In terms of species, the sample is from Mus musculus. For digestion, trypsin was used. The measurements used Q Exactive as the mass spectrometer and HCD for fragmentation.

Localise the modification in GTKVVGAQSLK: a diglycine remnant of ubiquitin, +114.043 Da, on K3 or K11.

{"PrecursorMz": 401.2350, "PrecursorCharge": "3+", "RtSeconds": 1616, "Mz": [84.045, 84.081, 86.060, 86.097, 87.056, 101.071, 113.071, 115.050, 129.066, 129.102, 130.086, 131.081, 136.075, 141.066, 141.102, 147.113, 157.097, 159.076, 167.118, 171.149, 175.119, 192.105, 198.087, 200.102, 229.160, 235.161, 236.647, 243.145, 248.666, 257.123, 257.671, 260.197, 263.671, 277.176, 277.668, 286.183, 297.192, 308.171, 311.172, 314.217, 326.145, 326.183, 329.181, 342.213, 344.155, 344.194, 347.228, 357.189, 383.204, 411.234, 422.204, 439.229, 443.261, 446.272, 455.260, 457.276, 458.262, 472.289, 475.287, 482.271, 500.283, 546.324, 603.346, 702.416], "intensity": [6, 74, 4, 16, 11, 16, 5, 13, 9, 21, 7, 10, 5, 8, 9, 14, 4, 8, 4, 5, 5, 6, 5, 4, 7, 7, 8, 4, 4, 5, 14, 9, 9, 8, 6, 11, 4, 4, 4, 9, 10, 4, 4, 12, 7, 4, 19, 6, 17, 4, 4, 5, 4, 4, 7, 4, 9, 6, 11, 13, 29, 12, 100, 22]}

K3 bears the modification, and the peptide is GTK[+114.0429]VVGAQSLK. Looking at b4 at 500.283, y6 at 603.346 and y7 at 702.416, the match is with K3, not with K11.

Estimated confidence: 0.99
Ion assignments: 84.045 is Q-NH3 immonium; 84.081 is K-NH3 immonium; 86.097 is L/I immonium; 101.071 is Q immonium; 129.066 is GA internal; 129.102 is y1-H2O; 130.086 is y1-NH3; 131.081 is a2; 141.066 is b2-H2O; 147.113 is y1; 157.097 is VG internal; 159.076 is b2; 192.105 is b3-H2O++; 200.102 is AQ internal; 257.123 is GAQ internal; 260.197 is y2; 311.172 is QSL-H2O internal; 314.217 is K[+114.0429]V-CO internal; 326.183 is TK[+114.0429]-H2O internal; 329.181 is QSL internal; 342.213 is K[+114.0429]V internal; 344.155 is GAQS internal; 344.194 is TK[+114.0429] internal; 347.228 is y3; 383.204 is b3-H2O; 443.261 is TK[+114.0429]V internal; 457.276 is y4-H2O; 458.262 is y4-NH3; 472.289 is a4; 475.287 is y4; 482.271 is b4-H2O; 500.283 is b4; 546.324 is y5; 603.346 is y6; 702.416 is y7